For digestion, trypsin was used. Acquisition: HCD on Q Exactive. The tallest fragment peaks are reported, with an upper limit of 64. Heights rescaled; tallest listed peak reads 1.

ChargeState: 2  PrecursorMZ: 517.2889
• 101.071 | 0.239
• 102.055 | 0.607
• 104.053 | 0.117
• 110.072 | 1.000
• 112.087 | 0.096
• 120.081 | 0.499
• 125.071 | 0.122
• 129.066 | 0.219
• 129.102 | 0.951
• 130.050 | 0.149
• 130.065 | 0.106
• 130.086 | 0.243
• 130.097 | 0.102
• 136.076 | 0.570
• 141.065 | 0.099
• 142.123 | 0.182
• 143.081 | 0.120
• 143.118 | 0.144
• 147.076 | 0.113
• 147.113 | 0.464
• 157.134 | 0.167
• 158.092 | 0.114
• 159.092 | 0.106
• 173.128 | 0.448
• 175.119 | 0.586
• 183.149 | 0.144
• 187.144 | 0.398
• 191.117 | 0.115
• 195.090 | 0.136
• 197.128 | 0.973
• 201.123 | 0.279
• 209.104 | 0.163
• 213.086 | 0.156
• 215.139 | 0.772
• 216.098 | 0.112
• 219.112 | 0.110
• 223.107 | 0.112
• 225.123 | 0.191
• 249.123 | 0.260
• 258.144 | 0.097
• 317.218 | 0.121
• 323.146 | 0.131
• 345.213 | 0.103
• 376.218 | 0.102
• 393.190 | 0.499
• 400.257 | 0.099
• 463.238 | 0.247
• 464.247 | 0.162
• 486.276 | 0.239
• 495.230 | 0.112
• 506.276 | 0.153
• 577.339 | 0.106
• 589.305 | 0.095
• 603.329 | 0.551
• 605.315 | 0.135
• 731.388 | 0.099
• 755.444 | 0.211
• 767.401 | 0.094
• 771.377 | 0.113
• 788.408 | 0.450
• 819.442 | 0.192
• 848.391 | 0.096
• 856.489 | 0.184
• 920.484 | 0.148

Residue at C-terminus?
It is lysine (K).

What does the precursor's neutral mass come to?
1032.563 Da, obtained as 2 × (m/z − 1.00728).

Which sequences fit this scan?
1. ITNQLM[+15.9949]GLK	confident

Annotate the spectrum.
101.07 = imm Q; 104.05 = imm M; 129.10 = y1-H2O; 130.09 = y1-NH3; 147.11 = y1; 187.14 = a2; 197.13 = b2-H2O; 215.14 = b2; 317.22 = y3; 400.26 = y4-CH4SO; 464.25 = y4; 577.34 = y5; 755.44 = y7-CH4SO; 819.44 = y7; 856.49 = y8-CH4SO; 920.48 = y8

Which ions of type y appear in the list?
y1, y3, y4, y5, y7 and y8.

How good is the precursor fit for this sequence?
theoretical_mz=517.2892; error=-0.5 ppm.